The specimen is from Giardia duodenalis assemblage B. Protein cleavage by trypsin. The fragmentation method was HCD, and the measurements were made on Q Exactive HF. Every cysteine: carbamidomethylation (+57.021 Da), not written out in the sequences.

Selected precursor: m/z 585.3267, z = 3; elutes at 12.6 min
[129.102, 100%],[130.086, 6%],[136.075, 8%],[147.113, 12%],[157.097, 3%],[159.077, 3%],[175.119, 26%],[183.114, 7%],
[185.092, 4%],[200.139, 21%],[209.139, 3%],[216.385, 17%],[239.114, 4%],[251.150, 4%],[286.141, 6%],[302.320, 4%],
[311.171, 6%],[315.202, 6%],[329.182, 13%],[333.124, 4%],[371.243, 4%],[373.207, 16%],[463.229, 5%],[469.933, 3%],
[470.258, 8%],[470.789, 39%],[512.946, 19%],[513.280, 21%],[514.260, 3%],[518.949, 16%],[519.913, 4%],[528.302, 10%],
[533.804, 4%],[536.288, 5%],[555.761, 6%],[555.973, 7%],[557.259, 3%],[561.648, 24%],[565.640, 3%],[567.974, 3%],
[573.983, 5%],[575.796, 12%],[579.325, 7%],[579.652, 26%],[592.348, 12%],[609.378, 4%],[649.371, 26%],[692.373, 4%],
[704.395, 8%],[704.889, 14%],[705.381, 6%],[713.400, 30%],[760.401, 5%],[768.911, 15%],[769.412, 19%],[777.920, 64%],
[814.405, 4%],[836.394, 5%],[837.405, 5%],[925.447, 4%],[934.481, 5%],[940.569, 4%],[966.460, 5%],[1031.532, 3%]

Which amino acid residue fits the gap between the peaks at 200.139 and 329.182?
The match is glutamate (E): gap 129.043, residue mass 129.043.

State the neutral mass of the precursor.
Neutral mass: 1752.958 Da; formula: (m/z − 1.00728) × 3.

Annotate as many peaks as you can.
[(175.119, "y1"), (371.243, "y3"), (940.569, "y8"), (470.789, "y8++"), (528.302, "y9++"), (592.348, "y10++"), (649.371, "y11++"), (713.400, "y12++"), (777.920, "y13++"), (518.949, "y13+++"), (561.648, "y14+++"), (200.139, "b2"), (329.182, "b3"), (814.405, "b7"), (692.373, "b12++"), (609.378, "y5-NH3"), (704.395, "y12-H2O++"), (704.889, "y12-NH3++"), (768.911, "y13-H2O++"), (769.412, "y13-NH3++"), (183.114, "b2-NH3"), (311.171, "b3-H2O"), (925.447, "b8-NH3"), (579.325, "precursor-H2O+++"), (579.652, "precursor-NH3+++")]

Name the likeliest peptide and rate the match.
AKEQNKDQSVVRPVR
Probability: 99%